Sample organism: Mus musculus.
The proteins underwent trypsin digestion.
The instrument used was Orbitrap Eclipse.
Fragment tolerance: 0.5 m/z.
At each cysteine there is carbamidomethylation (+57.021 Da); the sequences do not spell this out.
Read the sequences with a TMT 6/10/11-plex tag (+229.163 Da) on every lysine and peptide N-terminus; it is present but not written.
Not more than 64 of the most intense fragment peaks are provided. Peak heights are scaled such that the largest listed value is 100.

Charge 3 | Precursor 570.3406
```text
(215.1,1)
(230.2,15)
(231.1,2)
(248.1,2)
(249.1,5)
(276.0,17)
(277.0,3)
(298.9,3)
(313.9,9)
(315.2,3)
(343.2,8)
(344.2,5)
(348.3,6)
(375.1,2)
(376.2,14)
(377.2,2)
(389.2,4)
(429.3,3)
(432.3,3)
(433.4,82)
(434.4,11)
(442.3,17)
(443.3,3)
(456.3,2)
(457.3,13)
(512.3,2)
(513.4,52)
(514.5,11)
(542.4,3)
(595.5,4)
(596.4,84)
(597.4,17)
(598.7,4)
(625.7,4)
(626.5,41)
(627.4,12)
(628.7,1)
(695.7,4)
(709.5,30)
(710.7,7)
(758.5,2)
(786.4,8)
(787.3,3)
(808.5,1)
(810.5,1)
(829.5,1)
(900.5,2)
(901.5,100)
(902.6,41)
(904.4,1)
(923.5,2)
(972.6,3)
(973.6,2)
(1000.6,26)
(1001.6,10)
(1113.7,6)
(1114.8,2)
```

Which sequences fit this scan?
LVALCDVLYGK
Assignment confidence: 99%
Alternative assignments: none found

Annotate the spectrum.
y(3)^2 (298.9) | b(4)^2 (313.9) | a(1) (315.2) | b(1) (343.2) | y(1) (376.2) | y(1) 13C (377.2) | y(2) (433.4) | y(2) 13C (434.4) | b(2) (442.3) | b(2) 13C (443.3) | b(3) (513.4) | b(3) 13C (514.5) | y(7)^2 (542.4) | y(3) (596.4) | y(3) 13C (597.4) | b(4) (626.5) | b(4) 13C (627.4) | y(4) (709.5) | b(5) (786.4) | b(5) 13C (787.3) | y(5) (808.5) | b(6) (901.5) | b(6) 13C (902.6) | y(6) (923.5) | b(7) (1000.6) | b(7) 13C (1001.6) | b(8) (1113.7) | b(8) 13C (1114.8)